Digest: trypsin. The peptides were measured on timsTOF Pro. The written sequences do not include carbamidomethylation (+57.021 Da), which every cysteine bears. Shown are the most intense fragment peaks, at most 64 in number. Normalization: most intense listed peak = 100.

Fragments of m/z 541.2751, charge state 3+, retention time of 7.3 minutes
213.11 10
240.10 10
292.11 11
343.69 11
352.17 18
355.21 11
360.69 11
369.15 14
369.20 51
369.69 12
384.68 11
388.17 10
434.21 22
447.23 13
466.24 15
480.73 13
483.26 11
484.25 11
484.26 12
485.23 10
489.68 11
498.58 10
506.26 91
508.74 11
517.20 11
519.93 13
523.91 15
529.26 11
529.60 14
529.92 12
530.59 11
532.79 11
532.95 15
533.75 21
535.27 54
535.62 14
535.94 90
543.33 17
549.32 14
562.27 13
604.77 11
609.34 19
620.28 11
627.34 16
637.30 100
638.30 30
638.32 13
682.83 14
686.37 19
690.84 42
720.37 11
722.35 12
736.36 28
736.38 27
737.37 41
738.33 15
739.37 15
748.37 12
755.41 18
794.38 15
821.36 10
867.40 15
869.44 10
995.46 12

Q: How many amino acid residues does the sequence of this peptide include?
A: A total of 13 residues.

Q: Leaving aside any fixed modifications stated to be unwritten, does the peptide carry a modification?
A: None to report.

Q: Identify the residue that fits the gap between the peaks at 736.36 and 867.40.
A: The gap is 131.04, which matches methionine (M), residue mass 131.04.

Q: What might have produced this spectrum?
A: QLKEQQMVMHGHR
Estimated confidence: 0.99

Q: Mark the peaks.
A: 369.20 y3; 506.26 y4; 637.30 y5; 736.36 y6; 867.40 y7; 434.21 y7++; 995.46 y8; 562.27 y9++; 690.84 y11++; 627.34 b5; 755.41 b6; 352.17 y3-NH3; 620.28 y5-NH3; 609.34 b5-H2O; 369.69 b6-NH3++; 484.26 b8-H2O++; 535.27 precursor-H2O+++

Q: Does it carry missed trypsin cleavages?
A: 1 (after K3).

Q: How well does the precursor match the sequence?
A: Calc. m/z 541.2732, error +3.6 ppm.